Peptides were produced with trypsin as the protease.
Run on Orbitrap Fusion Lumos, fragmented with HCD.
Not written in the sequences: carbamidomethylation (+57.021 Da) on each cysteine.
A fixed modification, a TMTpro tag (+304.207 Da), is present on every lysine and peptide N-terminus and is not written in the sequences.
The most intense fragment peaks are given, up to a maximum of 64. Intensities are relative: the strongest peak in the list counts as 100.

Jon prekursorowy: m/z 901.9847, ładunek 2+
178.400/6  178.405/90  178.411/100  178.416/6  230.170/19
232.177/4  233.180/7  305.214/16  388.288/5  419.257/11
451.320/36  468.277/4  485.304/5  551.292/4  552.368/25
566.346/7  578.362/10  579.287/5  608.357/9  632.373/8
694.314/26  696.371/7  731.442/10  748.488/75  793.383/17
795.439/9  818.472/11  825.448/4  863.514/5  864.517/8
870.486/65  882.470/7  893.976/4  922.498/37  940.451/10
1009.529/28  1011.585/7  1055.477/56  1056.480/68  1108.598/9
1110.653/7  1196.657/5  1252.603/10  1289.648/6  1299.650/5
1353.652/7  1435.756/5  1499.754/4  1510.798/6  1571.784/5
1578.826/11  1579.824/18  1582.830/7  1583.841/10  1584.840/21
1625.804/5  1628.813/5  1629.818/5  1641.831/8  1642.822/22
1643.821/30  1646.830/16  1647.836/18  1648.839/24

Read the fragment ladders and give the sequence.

Taking the precursor at m/z 901.9847 with its charge of 2+, we get a neutral mass of 1801.955 Da.

With water plus a proton (19.018) as the starting point, the y ladder from the C-terminus reads:
y1 451.320: +432.302 = K(+304.21)
y2 552.368: +101.048 = T
y4 748.488: +196.120 = a gap consistent with P + V
y5 863.514: +115.026 = D
Beyond the last y ion, up to the whole peptide (MH+): 939.45 = a stretch of undetermined residues

b ladder, starting at 1.007 for a proton, read from the N-terminus:
b1 419.257: +418.250 = N with the terminal +304.21
b2 579.287: +160.030 = C(+57.02)
b3 694.314: +115.027 = D
b4 793.383: +99.069 = V
b5 940.451: +147.068 = F
b6 1055.477: +115.026 = D

Result: NCDVFD<gap 196.120>TK, incomplete where a mass is shown.

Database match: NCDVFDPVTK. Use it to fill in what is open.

PV accounts for the 196.120 gap (calc. 196.121).
The whole peptide comes to 1801.953 Da, against 1801.955 measured.

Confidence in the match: 99%
Explained peaks: {"y1": 451.320, "y2": 552.368, "y4": 748.488, "y5": 863.514, "b1": 419.257, "b2": 579.287, "b3": 694.314, "b4": 793.383, "b5": 940.451, "b6": 1055.477, "a2": 551.292, "intact tag": 305.214, "b6 isotope": 1056.480}